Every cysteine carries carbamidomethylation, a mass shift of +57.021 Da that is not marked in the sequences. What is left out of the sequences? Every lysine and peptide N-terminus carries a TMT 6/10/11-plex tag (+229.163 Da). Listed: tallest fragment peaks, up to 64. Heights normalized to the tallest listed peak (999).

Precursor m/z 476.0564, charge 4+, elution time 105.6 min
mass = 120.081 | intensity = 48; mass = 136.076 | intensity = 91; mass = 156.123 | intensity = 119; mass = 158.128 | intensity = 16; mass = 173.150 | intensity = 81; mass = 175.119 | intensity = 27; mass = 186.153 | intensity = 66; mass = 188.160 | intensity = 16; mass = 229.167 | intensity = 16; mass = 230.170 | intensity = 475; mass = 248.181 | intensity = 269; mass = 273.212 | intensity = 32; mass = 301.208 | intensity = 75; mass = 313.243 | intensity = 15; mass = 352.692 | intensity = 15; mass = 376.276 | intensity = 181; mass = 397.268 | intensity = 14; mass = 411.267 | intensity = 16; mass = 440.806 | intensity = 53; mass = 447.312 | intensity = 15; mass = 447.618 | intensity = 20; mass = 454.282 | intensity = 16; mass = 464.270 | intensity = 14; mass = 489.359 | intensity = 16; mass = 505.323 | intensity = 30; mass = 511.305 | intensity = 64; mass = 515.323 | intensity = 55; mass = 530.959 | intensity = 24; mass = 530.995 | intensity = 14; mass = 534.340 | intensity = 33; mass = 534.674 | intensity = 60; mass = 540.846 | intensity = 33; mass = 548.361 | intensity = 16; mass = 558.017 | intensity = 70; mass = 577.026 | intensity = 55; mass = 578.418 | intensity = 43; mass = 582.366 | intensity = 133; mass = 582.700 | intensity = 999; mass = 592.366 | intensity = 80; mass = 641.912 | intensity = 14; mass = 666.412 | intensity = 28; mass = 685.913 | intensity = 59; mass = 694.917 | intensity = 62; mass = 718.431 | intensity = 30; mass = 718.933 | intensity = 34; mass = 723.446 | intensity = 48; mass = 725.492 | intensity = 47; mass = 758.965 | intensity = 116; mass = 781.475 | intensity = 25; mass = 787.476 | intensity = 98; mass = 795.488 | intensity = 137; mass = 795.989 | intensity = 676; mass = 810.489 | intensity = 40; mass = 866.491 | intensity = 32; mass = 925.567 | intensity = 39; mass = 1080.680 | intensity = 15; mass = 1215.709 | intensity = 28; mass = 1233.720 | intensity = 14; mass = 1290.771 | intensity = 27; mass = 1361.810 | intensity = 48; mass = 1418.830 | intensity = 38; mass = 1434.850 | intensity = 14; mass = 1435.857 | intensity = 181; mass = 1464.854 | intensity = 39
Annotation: {"y1": 376.28, "y3²⁺": 440.81, "y4²⁺": 505.32, "y5": 1080.68, "y5²⁺": 540.85, "y7³⁺": 534.34, "b1": 301.21, "b2": 464.27, "b3²⁺": 411.27, "b5²⁺": 511.31, "a1": 273.21, "imm F": 120.08, "imm Y": 136.08, "tag ion": 230.17, "y7³⁺ iso1": 534.67}
Peptide call: AYKAEFKK
P(correct): 90%
Other candidates: none
Modified residues: only the fixed ones; Chemical formula: C79[13C]16H153N15[15N]4O20; Intensity explained: 23%; Measured neutral mass: 1900.196 Da

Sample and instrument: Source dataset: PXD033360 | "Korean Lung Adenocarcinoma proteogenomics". The sample was taken from Homo sapiens. The sample: material: lung tissue; clinical group: never-smoker lung adenocarcinoma without EGFR or ALK alteration; extract: tryptic peptides, high-pH reversed-phase fraction, global proteome; fraction: 1. Cleaved with trypsin. The instrument in this experiment was Q Exactive; ions were fragmented by HCD.